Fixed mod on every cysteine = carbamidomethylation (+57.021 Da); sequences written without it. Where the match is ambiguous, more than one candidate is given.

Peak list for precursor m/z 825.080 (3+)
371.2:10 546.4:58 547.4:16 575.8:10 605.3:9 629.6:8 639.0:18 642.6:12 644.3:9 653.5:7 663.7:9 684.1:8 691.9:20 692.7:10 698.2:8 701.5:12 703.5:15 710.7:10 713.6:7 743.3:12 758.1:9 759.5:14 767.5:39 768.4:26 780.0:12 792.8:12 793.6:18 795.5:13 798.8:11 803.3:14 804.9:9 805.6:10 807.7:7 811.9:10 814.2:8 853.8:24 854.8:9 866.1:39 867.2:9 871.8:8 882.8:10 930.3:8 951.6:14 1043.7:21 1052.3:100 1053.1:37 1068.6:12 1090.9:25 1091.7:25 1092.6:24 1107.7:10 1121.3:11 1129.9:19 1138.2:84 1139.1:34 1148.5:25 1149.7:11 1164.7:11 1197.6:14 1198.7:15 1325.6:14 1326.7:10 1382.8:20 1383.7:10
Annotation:
ion	m/z
y6	767.5
y9	1091.7
y9 2+	546.4
y10	1148.5
y11 2+	639.0
y12 2+	703.5
y15 2+	866.1
y16 2+	930.3
y18 2+	1052.3
y20 2+	1138.2
b4	371.2
b7	743.3
b10	1068.6
b11	1197.6
b12	1325.6
b13	1382.8
b13 2+	691.9
b15 2+	804.9
b16 2+	853.8
b20 2+	1090.9
b15-H2O 2+	795.5
b12 2+ or y17-H2O 3+	663.7
y10 isotope	1149.7
b12 isotope	1326.7
b13 isotope	1383.7
First choice: VVGDPFKPEVEQGPQVDETQFK, probability 0.99
PTMs: none
Calculated mass: 2472.2173 Da
Explained intensity: 55%
Bonds covered: 11 of 21
From protein: Aldehyde dehydrogenase domain-containing protein (KP509_24G037400, A0A8T2RTV5)
Protein's organism: Ceratopteris richardii
Stretches of unproven order: G3-D4, P5-F6, P8-V10, P14-Q15, D17-Q20, F21-K22

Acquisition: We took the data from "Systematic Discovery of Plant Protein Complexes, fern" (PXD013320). Sampled organism(s): Ceratopteris richardii. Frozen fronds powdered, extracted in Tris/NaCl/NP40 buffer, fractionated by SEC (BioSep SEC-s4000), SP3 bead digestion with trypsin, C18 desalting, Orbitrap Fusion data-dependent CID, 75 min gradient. The protease here was trypsin. Data acquired on Orbitrap Fusion. Low-resolution MS/MS; allow 0.5 m/z on fragment masses.